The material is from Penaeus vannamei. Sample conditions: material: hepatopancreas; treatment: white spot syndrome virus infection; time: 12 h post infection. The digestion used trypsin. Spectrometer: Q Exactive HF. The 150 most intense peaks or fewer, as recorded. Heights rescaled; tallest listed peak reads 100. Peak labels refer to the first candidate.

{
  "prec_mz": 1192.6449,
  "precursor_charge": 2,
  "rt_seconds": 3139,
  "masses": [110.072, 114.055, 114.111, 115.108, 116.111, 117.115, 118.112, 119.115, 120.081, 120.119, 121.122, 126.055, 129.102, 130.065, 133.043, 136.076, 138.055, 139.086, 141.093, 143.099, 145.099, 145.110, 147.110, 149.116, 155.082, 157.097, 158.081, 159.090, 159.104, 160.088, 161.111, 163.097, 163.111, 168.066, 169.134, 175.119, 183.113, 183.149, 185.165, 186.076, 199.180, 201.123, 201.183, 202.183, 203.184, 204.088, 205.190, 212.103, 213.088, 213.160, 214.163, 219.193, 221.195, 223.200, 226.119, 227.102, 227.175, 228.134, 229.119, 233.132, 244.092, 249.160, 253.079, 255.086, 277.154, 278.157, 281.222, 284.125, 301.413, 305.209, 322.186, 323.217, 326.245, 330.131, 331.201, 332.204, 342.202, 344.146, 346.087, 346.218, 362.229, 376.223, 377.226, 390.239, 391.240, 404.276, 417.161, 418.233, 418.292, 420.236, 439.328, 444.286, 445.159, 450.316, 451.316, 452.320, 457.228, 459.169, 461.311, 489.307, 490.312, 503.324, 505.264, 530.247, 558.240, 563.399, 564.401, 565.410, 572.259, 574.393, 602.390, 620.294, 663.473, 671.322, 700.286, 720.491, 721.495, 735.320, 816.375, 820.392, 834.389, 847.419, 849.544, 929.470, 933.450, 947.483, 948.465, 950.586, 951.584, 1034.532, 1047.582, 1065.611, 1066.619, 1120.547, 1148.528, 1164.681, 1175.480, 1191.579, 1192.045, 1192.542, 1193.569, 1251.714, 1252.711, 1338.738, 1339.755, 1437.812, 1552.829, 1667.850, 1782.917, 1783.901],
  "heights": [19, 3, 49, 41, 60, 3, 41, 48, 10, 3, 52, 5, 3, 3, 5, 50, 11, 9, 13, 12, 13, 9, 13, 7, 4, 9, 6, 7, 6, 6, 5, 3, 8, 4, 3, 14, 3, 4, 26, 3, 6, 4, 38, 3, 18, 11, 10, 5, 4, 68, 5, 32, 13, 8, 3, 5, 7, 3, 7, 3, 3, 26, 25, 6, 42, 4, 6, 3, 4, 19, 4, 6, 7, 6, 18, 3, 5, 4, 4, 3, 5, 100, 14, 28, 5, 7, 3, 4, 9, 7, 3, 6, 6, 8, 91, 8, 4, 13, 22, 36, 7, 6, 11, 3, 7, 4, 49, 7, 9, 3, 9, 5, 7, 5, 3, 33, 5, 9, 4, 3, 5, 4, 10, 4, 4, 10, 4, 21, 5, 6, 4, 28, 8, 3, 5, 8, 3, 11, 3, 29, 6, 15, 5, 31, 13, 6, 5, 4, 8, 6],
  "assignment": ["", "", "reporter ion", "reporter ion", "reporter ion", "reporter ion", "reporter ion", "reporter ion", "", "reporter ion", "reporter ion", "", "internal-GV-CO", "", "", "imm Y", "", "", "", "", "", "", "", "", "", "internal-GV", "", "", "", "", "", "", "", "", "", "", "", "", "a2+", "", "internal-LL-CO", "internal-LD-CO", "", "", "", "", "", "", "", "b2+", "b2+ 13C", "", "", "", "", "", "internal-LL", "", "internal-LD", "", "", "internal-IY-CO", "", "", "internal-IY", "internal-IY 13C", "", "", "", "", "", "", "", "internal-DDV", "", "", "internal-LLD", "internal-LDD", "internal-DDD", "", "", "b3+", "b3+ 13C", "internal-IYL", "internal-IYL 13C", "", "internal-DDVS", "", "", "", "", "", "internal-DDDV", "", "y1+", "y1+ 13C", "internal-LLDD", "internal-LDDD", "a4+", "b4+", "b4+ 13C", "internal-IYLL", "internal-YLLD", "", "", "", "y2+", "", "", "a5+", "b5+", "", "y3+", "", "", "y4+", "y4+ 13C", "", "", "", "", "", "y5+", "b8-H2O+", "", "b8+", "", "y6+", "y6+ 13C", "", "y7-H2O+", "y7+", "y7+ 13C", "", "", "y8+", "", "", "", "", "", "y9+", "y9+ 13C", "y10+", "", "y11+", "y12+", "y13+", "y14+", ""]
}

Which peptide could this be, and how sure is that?
VIYLLDDDVSSVDTEGVLK(+304.21), probability 99%

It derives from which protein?
glutamine--fructose-6-phosphate transaminase (isomerizing) (C7M84_025573, A0A423TXW9), residues 243 to 261.

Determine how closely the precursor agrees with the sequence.
Referenced to the computed m/z of 1192.6411, the error is +3.2 ppm.

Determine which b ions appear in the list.
b2, b3, b4, b5 and b8.

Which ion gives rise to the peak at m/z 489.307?
mz=489.307; ion=b4+; description=the first 4 residues (VIYL), charge 1+